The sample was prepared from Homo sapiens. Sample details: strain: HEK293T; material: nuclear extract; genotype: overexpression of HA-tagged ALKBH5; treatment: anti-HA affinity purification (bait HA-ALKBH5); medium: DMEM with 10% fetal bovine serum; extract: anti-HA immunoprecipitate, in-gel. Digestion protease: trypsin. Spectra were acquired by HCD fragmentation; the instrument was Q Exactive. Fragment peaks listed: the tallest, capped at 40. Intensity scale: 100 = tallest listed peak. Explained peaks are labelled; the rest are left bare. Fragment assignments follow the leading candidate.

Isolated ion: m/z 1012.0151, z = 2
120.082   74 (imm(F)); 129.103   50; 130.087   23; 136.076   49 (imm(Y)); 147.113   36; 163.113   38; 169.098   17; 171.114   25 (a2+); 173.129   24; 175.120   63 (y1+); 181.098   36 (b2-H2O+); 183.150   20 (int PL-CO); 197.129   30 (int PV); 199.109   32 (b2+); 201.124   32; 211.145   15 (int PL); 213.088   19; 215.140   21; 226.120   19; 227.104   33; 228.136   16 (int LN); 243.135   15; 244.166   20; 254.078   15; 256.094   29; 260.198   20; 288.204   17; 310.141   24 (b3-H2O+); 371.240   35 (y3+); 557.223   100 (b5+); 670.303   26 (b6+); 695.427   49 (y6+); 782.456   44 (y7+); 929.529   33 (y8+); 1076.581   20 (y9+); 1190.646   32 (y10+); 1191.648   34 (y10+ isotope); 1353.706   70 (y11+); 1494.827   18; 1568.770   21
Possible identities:
#1 [Delta:H(2)C(2)]-ATENDIYNFFSPLNPVR, 90%
Modified residues: an acetaldehyde adduct on the N-terminus; Precursor error: +15.3 ppm; Cleavages seen: 10 of 16